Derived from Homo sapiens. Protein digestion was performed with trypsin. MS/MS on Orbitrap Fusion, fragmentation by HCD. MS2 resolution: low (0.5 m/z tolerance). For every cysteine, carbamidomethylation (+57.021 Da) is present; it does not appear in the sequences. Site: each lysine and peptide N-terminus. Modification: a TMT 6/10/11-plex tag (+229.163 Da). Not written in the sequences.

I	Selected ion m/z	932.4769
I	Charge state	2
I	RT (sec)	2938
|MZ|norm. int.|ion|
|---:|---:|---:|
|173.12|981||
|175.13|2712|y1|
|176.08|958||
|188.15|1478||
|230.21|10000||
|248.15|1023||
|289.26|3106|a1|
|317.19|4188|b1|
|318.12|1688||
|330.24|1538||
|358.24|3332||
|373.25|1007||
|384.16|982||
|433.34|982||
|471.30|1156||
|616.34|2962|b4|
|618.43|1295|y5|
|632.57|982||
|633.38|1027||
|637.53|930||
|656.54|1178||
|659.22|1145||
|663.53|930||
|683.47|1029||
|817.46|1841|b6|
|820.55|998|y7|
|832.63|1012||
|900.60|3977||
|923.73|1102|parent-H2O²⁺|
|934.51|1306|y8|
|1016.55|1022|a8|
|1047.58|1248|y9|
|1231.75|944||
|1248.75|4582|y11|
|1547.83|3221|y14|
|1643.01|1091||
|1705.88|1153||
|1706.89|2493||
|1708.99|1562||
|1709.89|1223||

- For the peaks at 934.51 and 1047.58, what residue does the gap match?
  The gap is 113.07, which matches leucine or isoleucine (L/I), residue mass 113.08.

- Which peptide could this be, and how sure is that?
  SPSDNSLNTTGIICR
Certainty: 99%
Lower-ranked matches: none found

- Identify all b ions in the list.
  b1, b4 and b6.

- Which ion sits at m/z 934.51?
  That's y8 at m/z 934.51, in other words the last 8 residues (NTTGIICR), charge 1+.

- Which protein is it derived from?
  Trafficking protein particle complex subunit 10 (TRAPPC10, P48553), residues 683 to 697.

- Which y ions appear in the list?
  y1, y5, y7, y8, y9, y11 and y14.